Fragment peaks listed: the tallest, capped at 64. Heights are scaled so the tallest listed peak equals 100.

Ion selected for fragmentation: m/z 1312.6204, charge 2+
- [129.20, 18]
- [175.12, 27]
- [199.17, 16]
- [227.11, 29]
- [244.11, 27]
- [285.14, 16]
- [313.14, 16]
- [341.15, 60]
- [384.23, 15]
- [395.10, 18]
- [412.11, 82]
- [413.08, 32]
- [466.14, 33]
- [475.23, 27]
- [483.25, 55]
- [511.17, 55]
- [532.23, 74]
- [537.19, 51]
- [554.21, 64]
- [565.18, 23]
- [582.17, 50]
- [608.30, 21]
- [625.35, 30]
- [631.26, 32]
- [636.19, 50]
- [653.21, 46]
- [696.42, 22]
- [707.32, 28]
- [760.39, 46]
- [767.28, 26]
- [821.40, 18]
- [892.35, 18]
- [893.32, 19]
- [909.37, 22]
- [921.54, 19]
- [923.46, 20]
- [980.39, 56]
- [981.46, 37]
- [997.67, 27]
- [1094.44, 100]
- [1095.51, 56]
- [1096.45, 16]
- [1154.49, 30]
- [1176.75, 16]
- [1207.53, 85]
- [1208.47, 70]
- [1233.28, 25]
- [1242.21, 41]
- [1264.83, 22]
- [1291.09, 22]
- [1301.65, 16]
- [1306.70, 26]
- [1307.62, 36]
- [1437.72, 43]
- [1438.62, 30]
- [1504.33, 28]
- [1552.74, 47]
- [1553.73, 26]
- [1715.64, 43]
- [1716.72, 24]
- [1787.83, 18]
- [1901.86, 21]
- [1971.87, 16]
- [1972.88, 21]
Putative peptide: AAPENAVANAYDMVINGYEVGGGSVR [almost certain, 99%]
PTMs: none | Theoretical neutral mass: 2623.2337 Da | Bond coverage: 16 of 25 | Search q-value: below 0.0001
Peak annotations:
175.12  y1
341.15  a4
466.14  b5-17
475.23  y5
483.25  b5
532.23  y6
537.19  b6-17
554.21  b6
625.35  a7
631.26  y7
636.19  b7-17
653.21  b7
696.42  a8
707.32  b8-17
760.39  y8
821.40  b9-17
892.35  b10-17
909.37  b10
923.46  y9
980.39  y10
981.46  y10 isotope
1094.44  y11
1095.51  y11 isotope
1207.53  y12
1208.47  y12 isotope
1306.70  y13
1437.72  y14
1438.62  y14 isotope
1552.74  y15
1553.73  y15 isotope
1715.64  y16
1716.72  y16 isotope
1971.87  y19
1972.88  y19 isotope

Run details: Digest: trypsin. The instrument in this experiment was Orbitrap Fusion; ions were fragmented by HCD. Fragments were measured at unit resolution, so match them within 0.5 m/z.